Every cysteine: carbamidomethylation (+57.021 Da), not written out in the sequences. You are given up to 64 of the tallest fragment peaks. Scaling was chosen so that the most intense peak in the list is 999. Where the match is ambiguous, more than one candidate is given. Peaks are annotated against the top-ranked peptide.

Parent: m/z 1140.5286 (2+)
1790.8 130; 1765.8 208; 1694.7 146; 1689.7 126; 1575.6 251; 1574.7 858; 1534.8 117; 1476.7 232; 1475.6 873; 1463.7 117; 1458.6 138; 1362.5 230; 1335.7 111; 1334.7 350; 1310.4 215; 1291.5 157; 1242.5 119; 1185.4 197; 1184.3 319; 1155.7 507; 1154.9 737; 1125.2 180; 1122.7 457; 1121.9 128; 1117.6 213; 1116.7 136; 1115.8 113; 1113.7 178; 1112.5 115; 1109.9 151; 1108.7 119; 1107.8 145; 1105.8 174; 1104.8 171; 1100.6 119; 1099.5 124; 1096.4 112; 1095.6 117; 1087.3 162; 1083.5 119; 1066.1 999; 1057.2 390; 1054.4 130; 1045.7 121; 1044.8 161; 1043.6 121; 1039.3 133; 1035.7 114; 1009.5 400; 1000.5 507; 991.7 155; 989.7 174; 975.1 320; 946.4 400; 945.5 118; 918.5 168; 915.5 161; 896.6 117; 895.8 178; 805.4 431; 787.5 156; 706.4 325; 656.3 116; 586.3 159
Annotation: {"y7": 706.4, "y8": 805.4, "y9": 918.5, "y10": 989.7, "y11": 1117.6, "y13": 1334.7, "y14": 1463.7, "y15": 1534.8, "y16": 1694.7, "y17": 1765.8, "b6": 586.3, "b9": 946.4, "b12": 1291.5, "b13": 1362.5, "b14": 1475.6, "b15": 1574.7, "b16": 1689.7, "b17": 1790.8, "b14-NH3": 1458.6, "y13 M+1": 1335.7, "b14 M+1": 1476.7, "b15 M+1": 1575.6}
Sequence: NGETIACAEGCQAIVDTGTSLL
P(correct): 99%
PTMs: only the fixed ones
Precursor error: +0.7 ppm
Explained intensity: 39%
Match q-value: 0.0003
Source protein: Pepsin A-5 (PGA5, P0DJD9)
Residues: 262-283
Protein's organism: Homo sapiens
Precursor neutral mass: 2279.043 Da
Cleavage: one end was not made by the enzyme
Residues the ladder does not order: N1-I5, G10-C11, G18-L22

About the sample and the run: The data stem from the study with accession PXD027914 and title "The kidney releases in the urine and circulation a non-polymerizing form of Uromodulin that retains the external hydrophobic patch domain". The sample was taken from Homo sapiens. The sample: method: Orbitrap Fusion Lumos, chymotrypsin digest, CID. Proteolysis was carried out with chymotrypsin. Fragmentation was done with CID. Expect fragment mass errors of up to 0.5 m/z.